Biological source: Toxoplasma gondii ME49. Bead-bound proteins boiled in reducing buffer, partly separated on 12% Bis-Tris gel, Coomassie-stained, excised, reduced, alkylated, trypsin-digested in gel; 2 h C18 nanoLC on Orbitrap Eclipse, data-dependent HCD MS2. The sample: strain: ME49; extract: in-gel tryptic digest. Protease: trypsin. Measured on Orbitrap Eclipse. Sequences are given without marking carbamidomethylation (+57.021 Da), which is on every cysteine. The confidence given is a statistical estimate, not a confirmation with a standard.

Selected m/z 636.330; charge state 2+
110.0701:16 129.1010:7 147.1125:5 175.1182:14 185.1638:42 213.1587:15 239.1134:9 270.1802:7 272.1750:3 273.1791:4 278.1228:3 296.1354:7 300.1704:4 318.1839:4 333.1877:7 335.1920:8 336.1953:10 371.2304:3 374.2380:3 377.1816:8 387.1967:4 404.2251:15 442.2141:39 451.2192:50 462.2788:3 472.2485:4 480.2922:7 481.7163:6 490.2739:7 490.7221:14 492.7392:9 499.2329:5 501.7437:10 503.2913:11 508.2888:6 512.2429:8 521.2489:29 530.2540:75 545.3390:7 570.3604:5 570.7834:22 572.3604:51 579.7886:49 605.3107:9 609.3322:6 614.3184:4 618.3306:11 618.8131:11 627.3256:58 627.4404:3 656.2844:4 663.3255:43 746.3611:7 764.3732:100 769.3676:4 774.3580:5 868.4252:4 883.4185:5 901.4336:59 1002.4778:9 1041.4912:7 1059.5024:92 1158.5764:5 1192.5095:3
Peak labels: {"y1 +R": 175.1182, "y3 +GT": 333.1877, "y4 +A": 404.2251, "y5 +V": 503.2913, "y6 +C": 663.3255, "y7 +T": 764.3732, "y8 +H": 901.4336, "y8++": 451.2192, "y9 +T": 1002.4778, "y9++": 501.7437, "y10 +G": 1059.5024, "y10++": 530.2540, "y11 +V": 1158.5764, "y11++": 579.7886, "b2 +LV": 213.1587, "b3 +G": 270.1802, "b4 +T": 371.2304, "b5 +H": 508.2888, "b6 +T": 609.3322, "b7 +C": 769.3676, "y4-NH3": 387.1967, "y7-H2O": 746.3611, "y8-H2O": 883.4185, "y8-H2O++": 442.2141, "y9-H2O++": 492.7392, "y10-H2O": 1041.4912, "y10-H2O++": 521.2489, "y11-H2O++": 570.7834, "b5-H2O": 490.2739, "a2": 185.1638, "a5": 480.2922, "prec-H2O++": 627.3256, "int. TH": 239.1134, "int. GTH-H2O": 278.1228, "int. GTH": 296.1354, "immonium H": 110.0701}
Leading candidate: LVGTHTCVAGTR
Est. probability: 99%
Mods: only the fixed ones | Elemental formula: C52H90N18O17S | Theoretical neutral mass: 1270.6452 Da | Organism: Toxoplasma gondii | Neutral mass: 1270.645 Da | Stretches of unproven order: G10-T11